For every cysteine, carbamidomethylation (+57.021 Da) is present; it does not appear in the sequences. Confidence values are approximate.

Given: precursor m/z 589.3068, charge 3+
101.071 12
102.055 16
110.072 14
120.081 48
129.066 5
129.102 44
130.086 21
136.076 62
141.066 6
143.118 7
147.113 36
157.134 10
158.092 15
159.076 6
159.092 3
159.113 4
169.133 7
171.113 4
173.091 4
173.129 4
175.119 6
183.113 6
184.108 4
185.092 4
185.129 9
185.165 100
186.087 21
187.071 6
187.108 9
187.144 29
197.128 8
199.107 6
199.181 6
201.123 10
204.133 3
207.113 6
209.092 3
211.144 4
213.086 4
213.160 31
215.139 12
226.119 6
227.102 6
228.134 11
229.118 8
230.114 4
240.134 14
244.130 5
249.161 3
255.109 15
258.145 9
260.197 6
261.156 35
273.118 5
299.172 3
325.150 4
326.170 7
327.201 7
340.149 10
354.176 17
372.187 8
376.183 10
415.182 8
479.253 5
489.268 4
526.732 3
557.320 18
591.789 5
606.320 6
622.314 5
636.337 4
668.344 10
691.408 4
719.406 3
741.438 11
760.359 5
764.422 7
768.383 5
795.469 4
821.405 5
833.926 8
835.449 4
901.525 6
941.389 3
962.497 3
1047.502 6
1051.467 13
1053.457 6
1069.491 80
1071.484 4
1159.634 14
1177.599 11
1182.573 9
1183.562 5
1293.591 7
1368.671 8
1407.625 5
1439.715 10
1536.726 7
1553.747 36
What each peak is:
m/z 101.071: imm. Q
m/z 120.081: imm. F
m/z 129.102: y_1-H2O
m/z 130.086: y_1-NH3
m/z 141.066: internal AS-H2O
m/z 147.113: y_1
m/z 158.092: internal NA-CO
m/z 159.076: internal AS
m/z 159.113: internal SV-CO
m/z 185.165: a_2
m/z 186.087: internal NA
m/z 187.108: internal SV
m/z 201.123: internal ID-CO
m/z 211.144: internal IP
m/z 213.160: b_2
m/z 228.134: internal LN
m/z 229.118: internal ID
m/z 240.134: internal ASV-H2O
m/z 244.130: y_2-NH3
m/z 255.109: internal NAS-H2O
m/z 258.145: internal ASV
m/z 261.156: y_2
m/z 273.118: internal NAS
m/z 299.172: internal LNA
m/z 327.201: b_3
m/z 372.187: internal NASV
m/z 376.183: y_3
m/z 489.268: y_4
m/z 526.732: y_9-NH3^2
m/z 591.789: y_10^2
m/z 636.337: y_5
m/z 768.383: y_14-H2O^2
m/z 821.405: y_7
m/z 833.926: y_15^2
m/z 1051.467: y_9-H2O
m/z 1069.491: y_9
m/z 1182.573: y_10
m/z 1368.671: y_12
m/z 1439.715: y_13
m/z 1536.726: y_14-NH3
m/z 1553.747: y_14
Peptide matches: {"VLNASVIPEGQFIDNK, carrying a sodium ion in place of a proton (+21.982 Da) at an undetermined site": "90%"}

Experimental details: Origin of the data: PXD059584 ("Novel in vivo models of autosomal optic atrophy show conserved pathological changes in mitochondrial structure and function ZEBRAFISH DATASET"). Material from Danio rerio was analysed. Recorded for this sample: material: larval heads. Protease used: trypsin. Instrument = Q Exactive. Processing: isotope clusters collapsed and converted to charge 1; other peaks left as measured.